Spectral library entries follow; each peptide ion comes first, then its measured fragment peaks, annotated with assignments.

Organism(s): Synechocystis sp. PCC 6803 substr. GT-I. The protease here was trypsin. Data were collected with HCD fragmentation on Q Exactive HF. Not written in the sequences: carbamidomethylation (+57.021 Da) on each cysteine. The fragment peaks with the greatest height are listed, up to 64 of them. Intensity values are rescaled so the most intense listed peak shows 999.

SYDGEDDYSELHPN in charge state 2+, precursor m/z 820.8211
136.0758|130 imm Y / 173.0557|45 internal-DG
178.0863|39 / 187.0715|36 internal-GE
201.0872|29 / 223.1078|999 a2
230.1137|232 y2 / 235.1189|35 internal-HP
251.1027|258 b2 / 251.1502|32 internal-LH
279.0975|69 internal-YD / 284.0874|38 internal-DGE-H2O
296.1606|42 / 302.0981|91 internal-DGE
349.1617|61 y3-H2O / 366.1294|160 b3
367.1727|148 y3 / 380.1930|30 internal-ELH
401.3132|33 / 417.1257|63 internal-DGED
423.1510|29 b4 / 447.2318|45
467.2238|68 internal-SELH / 480.2569|71 y4
512.2094|30 / 524.1990|26 a5
530.3544|50 / 532.1509|38
534.1848|26 b5-H2O / 552.1930|30 b5
609.2997|60 y5 / 630.2880|56
648.8237|34 / 658.4133|39
685.3257|33 / 693.8379|190
696.3312|239 y6 / 715.4349|120
743.2859|31 / 745.3148|44
761.2954|51 / 764.2396|33 b7-H2O
784.4555|41 / 796.4019|43
832.3465|27 / 832.9083|32
841.4147|235 / 859.3947|145 y7
860.3269|75 / 861.3445|29
875.4669|49 / 974.4198|107 y8
990.4859|38 / 1046.4080|83
1089.4484|251 y9 / 1104.5394|32
1133.4342|28 / 1134.5413|74
1161.4335|101 / 1218.4904|50 y10
1275.5131|194 y11 / 1372.5339|35 y12-H2O
1373.5225|44 y12-NH3 / 1390.5404|216 y12
Conf.: 99%